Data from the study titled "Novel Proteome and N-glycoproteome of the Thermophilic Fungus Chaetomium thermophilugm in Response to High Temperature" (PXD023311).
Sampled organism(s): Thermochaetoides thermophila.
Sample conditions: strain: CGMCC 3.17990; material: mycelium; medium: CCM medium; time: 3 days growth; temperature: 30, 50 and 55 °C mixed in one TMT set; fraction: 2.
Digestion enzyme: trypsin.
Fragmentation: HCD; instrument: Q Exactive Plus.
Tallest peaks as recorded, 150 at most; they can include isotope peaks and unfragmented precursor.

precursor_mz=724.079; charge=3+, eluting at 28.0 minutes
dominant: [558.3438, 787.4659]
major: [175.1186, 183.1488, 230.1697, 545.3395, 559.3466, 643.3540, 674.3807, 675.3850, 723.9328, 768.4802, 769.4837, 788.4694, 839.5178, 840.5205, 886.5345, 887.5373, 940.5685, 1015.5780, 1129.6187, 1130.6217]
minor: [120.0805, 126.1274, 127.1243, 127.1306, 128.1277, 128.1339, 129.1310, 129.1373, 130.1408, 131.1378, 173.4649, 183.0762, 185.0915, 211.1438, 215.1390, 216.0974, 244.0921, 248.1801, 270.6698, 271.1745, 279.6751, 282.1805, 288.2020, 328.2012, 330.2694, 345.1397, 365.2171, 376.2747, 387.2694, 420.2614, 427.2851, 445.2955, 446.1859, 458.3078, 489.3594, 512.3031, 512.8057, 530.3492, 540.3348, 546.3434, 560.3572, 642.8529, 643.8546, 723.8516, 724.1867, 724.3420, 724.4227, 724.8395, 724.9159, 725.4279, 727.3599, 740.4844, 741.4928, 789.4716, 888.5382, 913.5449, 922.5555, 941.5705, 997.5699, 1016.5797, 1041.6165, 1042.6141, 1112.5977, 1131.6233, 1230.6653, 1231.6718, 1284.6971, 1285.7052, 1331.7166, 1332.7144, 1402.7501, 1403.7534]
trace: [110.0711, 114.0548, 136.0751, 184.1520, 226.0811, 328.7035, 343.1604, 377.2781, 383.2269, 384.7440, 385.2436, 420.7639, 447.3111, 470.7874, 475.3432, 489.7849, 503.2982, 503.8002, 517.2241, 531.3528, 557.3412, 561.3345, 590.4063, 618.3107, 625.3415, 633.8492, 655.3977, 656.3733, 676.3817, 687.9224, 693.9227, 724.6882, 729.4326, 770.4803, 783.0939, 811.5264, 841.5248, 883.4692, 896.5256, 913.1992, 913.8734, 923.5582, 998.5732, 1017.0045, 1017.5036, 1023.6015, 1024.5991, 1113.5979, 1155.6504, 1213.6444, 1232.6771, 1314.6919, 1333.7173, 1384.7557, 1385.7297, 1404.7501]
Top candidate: (+42.01)-ASK(+229.16)PIATTNEVIESAVIR
Certainty: very strong, 99%
Calculated mass: 2169.2208 Da
Share of listed intensity explained: 83%
Cleavages seen: 16 of 17
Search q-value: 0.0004
Source protein: Uncharacterized protein (CTHT_0035180, G0S6Q1)
Position in protein: 2-19
Order taken from the database: S2-K3
Identified fragments:
b1 114.0548
tag reporter 126.1274
tag reporter 127.1243
tag reporter 127.1306
tag reporter 128.1277
tag reporter 128.1339
tag reporter 129.1310
tag reporter 129.1373
tag reporter 130.1408
tag reporter 131.1378
y1 175.1186
b2-H2O 183.0762
int(PI-CO) 183.1488
int(PI-CO) 13C 184.1520
int(PI) 211.1438
int(TN) 216.0974
int(NE-H2O) 226.0811
tag ion 230.1697
int(NE) 244.0921
b3-H2O++ 270.6698
b3-H2O++ 13C 271.1745
b3++ 279.6751
int(PIA) 282.1805
y2 288.2020
b4++ 328.2012
b4++ 13C 328.7035
int(NEV) 343.1604
int(TNE) 345.1397
int(PIAT) 383.2269
b5++ 384.7440
b5++ 13C 385.2436
y3 387.2694
b6++ 420.2614
b6++ 13C 420.7639
int(SK(+229.16)-H2O) 427.2851
int(SK(+229.16)) 445.2955
int(TTNE) 446.1859
y4 458.3078
b7++ 470.7874
b8-H2O++ 512.3031
b8-H2O++ 13C 512.8057
a3 530.3492
a3 13C 531.3528
b3-H2O 540.3348
y5 545.3395
y5 13C 546.3434
b3 558.3438
b3 13C 559.3466
b10-H2O++ 633.8492
b10++ 642.8529
b10++ 13C 643.3540
b10++ 13C2 643.8546
b4 655.3977
y6-H2O 656.3733
y6 674.3807
y6 13C 675.3850
a5 740.4844
a5 13C 741.4928
b5 768.4802
b5 13C 769.4837
b5 13C2 770.4803
y7 787.4659
y7 13C 788.4694
y7 13C2 789.4716
a6 811.5264
b6 839.5178
b6 13C 840.5205
b6 13C2 841.5248
y8 886.5345
y8 13C 887.5373
y8 13C2 888.5382
b7-H2O 922.5555
b7-H2O 13C 923.5582
b7 940.5685
b7 13C 941.5705
y9-H2O 997.5699
y9-H2O 13C 998.5732
y9 1015.5780
y9 13C 1016.5797
b8-H2O 1023.6015
b8-H2O 13C 1024.5991
b8 1041.6165
b8 13C 1042.6141
y10-NH3 1112.5977
y10-NH3 13C 1113.5979
y10 1129.6187
y10 13C 1130.6217
y10 13C2 1131.6233
b9 1155.6504
y11-NH3 1213.6444
y11 1230.6653
y11 13C 1231.6718
y11 13C2 1232.6771
b10 1284.6971
b10 13C 1285.7052
y12-NH3 1314.6919
y12 1331.7166
y12 13C 1332.7144
y12 13C2 1333.7173
y13-NH3 1385.7297
y13 1402.7501
y13 13C 1403.7534
y13 13C2 1404.7501